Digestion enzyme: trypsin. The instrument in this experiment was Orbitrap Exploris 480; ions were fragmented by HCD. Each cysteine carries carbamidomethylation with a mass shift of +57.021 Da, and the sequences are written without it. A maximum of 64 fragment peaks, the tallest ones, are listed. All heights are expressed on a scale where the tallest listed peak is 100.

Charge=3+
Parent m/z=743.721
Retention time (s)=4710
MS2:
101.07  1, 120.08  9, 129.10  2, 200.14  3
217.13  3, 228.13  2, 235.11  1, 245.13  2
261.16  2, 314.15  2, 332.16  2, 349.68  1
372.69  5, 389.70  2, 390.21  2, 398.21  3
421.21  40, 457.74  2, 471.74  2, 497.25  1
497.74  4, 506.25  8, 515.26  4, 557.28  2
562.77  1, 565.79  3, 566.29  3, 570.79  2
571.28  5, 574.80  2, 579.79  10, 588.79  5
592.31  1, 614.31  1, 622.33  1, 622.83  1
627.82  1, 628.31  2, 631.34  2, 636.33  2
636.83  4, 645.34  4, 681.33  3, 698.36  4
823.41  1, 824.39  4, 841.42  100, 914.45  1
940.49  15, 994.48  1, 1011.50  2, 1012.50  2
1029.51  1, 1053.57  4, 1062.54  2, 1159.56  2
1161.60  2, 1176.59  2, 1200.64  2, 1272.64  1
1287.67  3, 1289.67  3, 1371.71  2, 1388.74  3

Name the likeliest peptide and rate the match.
{"QVKNNNPFSFLVPPQESQR": 0.99}

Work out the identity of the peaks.
ion	m/z
y3	390.21
y6++	372.69
y7	841.42
y7++	421.21
y8	940.49
y9	1053.57
y10	1200.64
y11	1287.67
b2	228.13
b6	698.36
b6++	349.68
b7++	398.21
b8++	471.74
b9	1029.51
b9++	515.26
b10	1176.59
b10++	588.79
b11	1289.67
b11++	645.34
b12	1388.74
y7-NH3	824.39
y10-NH3++	592.31
b6-NH3	681.33
b7-NH3++	389.70
b9-H2O	1011.50
b9-NH3	1012.50
b9-H2O++	506.25
b10-NH3	1159.56
b10-H2O++	579.79
b11-NH3	1272.64
b11-H2O++	636.33
b11-NH3++	636.83
b12-NH3	1371.71
a1	101.07
a2	200.14
PF-CO internal	217.13
FS internal	235.11
PF internal	245.13
FL internal	261.16
PFS-H2O internal	314.15
PFS internal	332.16
imm. F	120.08

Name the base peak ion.
m/z 841.42, ion y7, the last 7 residues (PPQESQR), charge 1+.